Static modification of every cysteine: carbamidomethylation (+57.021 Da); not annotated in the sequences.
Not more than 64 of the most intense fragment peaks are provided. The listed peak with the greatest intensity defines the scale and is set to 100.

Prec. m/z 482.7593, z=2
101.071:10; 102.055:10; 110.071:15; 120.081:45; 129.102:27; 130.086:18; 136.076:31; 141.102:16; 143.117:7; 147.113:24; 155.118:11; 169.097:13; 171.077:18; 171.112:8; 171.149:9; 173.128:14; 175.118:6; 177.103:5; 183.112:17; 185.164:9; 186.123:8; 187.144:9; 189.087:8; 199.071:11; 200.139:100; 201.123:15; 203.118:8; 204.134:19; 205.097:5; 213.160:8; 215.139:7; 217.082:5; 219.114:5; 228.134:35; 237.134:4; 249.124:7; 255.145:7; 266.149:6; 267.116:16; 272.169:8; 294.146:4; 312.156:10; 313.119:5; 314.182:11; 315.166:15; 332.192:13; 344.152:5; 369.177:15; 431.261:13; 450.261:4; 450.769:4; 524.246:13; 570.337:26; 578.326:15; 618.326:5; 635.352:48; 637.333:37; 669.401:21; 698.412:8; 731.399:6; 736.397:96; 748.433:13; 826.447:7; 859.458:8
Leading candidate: ESLGFVQGK
Confidence in the match: near certain
Chemical formula: C43H69N11O14 | Calculated monoisotopic mass: 963.5025 Da | Mass error: +1.6 ppm | Share of listed intensity explained: 34% | Cleavages seen: 7 of 8 | Protein: Complement C3a.1 precursor (c3a.1, A0A8M1P7C1) | Organism: Danio rerio
Labelled peaks:
m/z 635.352: y6
m/z 120.081: imm. F
m/z 129.102: y1-H2O
m/z 147.113: y1
m/z 204.134: y2
m/z 130.086: y1-NH3
m/z 369.177: b4-H2O
m/z 315.166: y3-NH3
m/z 578.326: y5
m/z 431.261: y4
m/z 748.433: y7
m/z 332.192: y3
m/z 199.071: b2-H2O
m/z 314.182: y3-H2O
m/z 101.071: imm. Q
m/z 102.055: a1
m/z 312.156: b3-H2O
m/z 186.123: y2-H2O
m/z 189.087: a2
m/z 618.326: y6-NH3
m/z 217.082: b2

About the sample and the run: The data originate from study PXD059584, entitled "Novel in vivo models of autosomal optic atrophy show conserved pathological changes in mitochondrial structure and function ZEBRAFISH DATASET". Biological source: Danio rerio. Experimental condition: material: larval heads. The proteins were cleaved with trypsin. Spectra were acquired on Q Exactive. Multiply charged fragments may be listed at their singly charged m/z, since the data were charge-deconvoluted.